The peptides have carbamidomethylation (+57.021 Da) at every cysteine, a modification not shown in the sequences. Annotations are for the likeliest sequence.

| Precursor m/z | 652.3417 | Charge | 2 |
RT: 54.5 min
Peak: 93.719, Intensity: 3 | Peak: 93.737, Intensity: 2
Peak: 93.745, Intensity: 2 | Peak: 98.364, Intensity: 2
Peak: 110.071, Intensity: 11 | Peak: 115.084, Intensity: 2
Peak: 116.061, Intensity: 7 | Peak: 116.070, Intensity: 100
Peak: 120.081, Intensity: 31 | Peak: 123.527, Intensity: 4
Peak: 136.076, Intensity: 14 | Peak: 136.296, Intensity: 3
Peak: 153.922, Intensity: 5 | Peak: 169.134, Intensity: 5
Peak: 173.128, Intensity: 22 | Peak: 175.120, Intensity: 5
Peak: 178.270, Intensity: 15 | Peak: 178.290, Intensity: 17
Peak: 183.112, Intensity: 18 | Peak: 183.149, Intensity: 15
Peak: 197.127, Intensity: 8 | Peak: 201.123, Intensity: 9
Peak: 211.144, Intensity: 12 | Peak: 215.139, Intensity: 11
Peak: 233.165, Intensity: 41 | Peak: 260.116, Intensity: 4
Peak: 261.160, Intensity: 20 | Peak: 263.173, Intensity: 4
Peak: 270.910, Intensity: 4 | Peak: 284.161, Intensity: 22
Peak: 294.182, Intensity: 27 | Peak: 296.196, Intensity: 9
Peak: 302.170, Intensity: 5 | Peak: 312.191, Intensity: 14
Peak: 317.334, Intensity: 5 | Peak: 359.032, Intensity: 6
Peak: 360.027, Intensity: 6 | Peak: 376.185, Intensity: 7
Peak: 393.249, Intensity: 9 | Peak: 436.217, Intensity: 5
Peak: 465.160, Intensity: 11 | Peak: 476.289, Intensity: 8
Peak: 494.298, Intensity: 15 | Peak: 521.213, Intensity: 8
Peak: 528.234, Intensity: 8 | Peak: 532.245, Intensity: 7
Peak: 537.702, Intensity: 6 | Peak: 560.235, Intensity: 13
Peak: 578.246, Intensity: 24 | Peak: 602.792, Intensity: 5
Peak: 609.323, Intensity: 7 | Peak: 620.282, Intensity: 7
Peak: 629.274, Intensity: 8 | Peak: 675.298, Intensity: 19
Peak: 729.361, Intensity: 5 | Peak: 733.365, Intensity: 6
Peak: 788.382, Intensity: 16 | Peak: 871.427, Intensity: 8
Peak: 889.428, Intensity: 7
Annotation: y1 = 116.070; y2 = 215.139; b2 = 261.160; b3 = 376.185; b5 = 578.246; b6 = 675.298; b7 = 788.382; b8 = 889.428; y2-H2O = 197.127; b5-H2O = 560.235; b8-H2O = 871.427; a2 = 233.165; TV-CO internal = 173.128; TV-H2O internal = 183.112; PI-CO internal = 183.149; TV internal = 201.123; PI internal = 211.144; TVT-H2O internal = 284.161; PIT-H2O internal = 294.182; TVT internal = 302.170; PIT internal = 312.191; FDSD internal = 465.160; F immonium = 120.081
Best candidate: LFDSDPITVTVP, probability 0.99
Elemental formula: C60H94N12O20; Precursor error: -1.4 ppm; Protein match: Clusterin (CLU, P10909); Observed mass: 1302.669 Da; Order not shown by the fragments: L1-F2, S4-D5, V9-T10

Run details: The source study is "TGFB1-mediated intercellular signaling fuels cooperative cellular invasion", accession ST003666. The sample derives from Homo sapiens. Peptides were produced with trypsin as the protease. For these measurements the instrument was Thermo Orbitrap Fusion Lumos Tribrid and fragmentation was done by HCD.